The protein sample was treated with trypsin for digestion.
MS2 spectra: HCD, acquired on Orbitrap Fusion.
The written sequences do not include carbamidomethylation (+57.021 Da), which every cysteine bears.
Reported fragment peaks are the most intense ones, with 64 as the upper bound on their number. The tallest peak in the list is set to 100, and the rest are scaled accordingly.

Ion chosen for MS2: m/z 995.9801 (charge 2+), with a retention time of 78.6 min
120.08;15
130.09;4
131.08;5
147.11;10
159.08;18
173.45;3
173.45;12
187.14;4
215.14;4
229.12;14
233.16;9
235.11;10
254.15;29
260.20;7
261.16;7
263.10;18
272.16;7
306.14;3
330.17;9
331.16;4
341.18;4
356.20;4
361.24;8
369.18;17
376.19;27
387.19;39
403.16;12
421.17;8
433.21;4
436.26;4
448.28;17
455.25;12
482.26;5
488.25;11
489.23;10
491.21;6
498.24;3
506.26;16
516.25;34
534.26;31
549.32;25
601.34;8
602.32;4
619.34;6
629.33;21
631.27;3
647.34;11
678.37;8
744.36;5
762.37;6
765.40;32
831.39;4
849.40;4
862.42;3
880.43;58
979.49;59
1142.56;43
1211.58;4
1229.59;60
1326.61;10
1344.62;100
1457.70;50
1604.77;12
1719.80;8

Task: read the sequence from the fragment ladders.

Precursor: m/z 995.9801; charge: 2+; neutral mass: 1989.946 Da.

y ladder, read from the C-terminal end, beginning with water plus a proton (19.018):
y1 147.11: +128.09 = K
y2 260.20: +113.09 = L/I
y3 361.24: +101.04 = T
y4 448.28: +87.04 = S
y5 549.32: +101.04 = T
y6 678.37: +129.05 = E
y7 765.40: +87.03 = S
y8 880.43: +115.03 = D
y9 979.49: +99.06 = V
y10 1142.56: +163.07 = Y
y11 1229.59: +87.03 = S
y12 1344.62: +115.03 = D
y13 1457.70: +113.08 = L/I
y14 1604.77: +147.07 = F
y15 1719.80: +115.03 = D
Subtracting the last y ion from MH+: 271.15 = an unassigned stretch

Series: b; read from: N-terminus; start: a proton (1.007):
b2 159.08: +158.07 = a gap consistent with A + S, or G + T
b3 272.16: +113.08 = L/I
b4 387.19: +115.03 = D
b5 534.26: +147.07 = F
b6 647.34: +113.08 = L/I
b7 762.37: +115.03 = D
b8 849.40: +87.03 = S

So far the sequence reads <gap 158.07>LDFLDSYVDSETSTLK, with masses in place of the unread parts. Read L as L or I.

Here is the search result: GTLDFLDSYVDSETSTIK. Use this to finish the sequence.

158.07 = GT (calculated 158.069)
Its calculated mass is 1989.942 Da, and the precursor gives 1989.946.

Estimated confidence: 99%
Identified fragments: y(1) +K = 147.11, y(2) +I = 260.20, y(3) +T = 361.24, y(4) +S = 448.28, y(5) +T = 549.32, y(6) +E = 678.37, y(7) +S = 765.40, y(8) +D = 880.43, y(9) +V = 979.49, y(10) +Y = 1142.56, y(11) +S = 1229.59, y(12) +D = 1344.62, y(13) +L = 1457.70, y(14) +F = 1604.77, y(15) +D = 1719.80, b(2) +GT = 159.08, b(3) +L = 272.16, b(4) +D = 387.19, b(5) +F = 534.26, b(6) +L = 647.34, b(7) +D = 762.37, b(8) +S = 849.40, y(1)-NH3 = 130.09, y(8)-H2O = 862.42, y(11)-H2O = 1211.58, y(12)-H2O = 1326.61, b(3)-H2O = 254.15, b(4)-H2O = 369.18, b(5)-H2O = 516.25, b(6)-H2O = 629.33, b(7)-H2O = 744.36, b(8)-H2O = 831.39, a(2) = 131.08, a(5) = 506.26, a(6) = 619.34, int. TL-CO = 187.14, int. TL = 215.14, int. LD = 229.12, int. FL-CO = 233.16, int. DF-CO = 235.11, int. FL = 261.16, int. DF = 263.10, int. TLD = 330.17, int. LDF = 376.19, int. DFLD = 491.21, imm(F) = 120.08